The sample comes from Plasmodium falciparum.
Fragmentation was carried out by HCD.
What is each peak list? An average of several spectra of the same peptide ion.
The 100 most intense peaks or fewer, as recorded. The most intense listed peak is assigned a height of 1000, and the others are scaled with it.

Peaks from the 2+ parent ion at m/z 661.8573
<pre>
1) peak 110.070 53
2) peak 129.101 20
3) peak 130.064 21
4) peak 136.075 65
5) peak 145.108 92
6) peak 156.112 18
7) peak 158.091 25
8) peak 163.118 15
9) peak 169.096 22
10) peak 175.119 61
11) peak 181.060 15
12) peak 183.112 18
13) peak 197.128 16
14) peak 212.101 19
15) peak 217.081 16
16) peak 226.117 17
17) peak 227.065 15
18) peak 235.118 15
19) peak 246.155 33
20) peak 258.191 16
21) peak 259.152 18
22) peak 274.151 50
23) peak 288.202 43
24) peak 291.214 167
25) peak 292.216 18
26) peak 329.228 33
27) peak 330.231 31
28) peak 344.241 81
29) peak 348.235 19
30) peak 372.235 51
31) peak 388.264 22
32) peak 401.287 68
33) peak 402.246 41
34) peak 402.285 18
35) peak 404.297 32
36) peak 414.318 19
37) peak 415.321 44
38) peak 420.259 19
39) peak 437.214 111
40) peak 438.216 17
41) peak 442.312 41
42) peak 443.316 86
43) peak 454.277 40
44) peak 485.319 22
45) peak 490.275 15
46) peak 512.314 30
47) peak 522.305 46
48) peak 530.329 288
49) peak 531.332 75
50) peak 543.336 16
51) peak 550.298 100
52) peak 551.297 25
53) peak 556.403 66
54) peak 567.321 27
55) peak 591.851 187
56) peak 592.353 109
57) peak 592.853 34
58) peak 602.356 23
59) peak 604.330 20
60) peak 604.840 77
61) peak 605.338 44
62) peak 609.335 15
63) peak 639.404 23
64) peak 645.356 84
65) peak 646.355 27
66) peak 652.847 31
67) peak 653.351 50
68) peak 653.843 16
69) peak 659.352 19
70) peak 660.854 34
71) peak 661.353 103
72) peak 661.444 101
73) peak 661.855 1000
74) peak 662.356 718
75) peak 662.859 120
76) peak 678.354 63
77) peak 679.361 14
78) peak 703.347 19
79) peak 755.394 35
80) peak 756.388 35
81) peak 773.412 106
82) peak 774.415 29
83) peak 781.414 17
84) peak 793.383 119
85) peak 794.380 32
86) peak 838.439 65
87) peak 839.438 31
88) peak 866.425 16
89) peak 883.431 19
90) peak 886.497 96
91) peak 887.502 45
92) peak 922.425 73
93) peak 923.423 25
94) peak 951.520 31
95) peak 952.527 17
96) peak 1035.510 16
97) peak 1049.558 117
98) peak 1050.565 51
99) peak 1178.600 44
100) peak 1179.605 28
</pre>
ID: [+144.1021]-EYLQDELLR
Match probability: 99%
Could also be: none
Elemental formula: C56[13C]3H95N14[15N]O19
Explained intensity: 63%
Labelled peaks:
136.075  immonium Y
145.108  cleaved tag
158.091  y(1)-NH3
175.119  y(1)
246.155  a(1)
274.151  b(1)
288.202  y(2)
401.287  y(3)
402.285  y(3) iso1
437.214  b(2)
438.216  b(2) iso1
512.314  y(4)-H2O
522.305  a(3)
530.329  y(4)
531.332  y(4) iso1
550.298  b(3)
551.297  b(3) iso1
645.356  y(5)
646.355  y(5) iso1
652.847  prec-H2O++
653.351  prec-H2O++ iso1
653.843  prec-H2O++ iso2
661.855  prec++
662.356  prec++ iso1
662.859  prec++ iso2
678.354  b(4)
679.361  b(4) iso1
756.388  y(6)-NH3
773.412  y(6)
774.415  y(6) iso1
793.383  b(5)
794.380  b(5) iso1
886.497  y(7)
887.502  y(7) iso1
922.425  b(6)
923.423  b(6) iso1
1035.510  b(7)
1049.558  y(8)
1050.565  y(8) iso1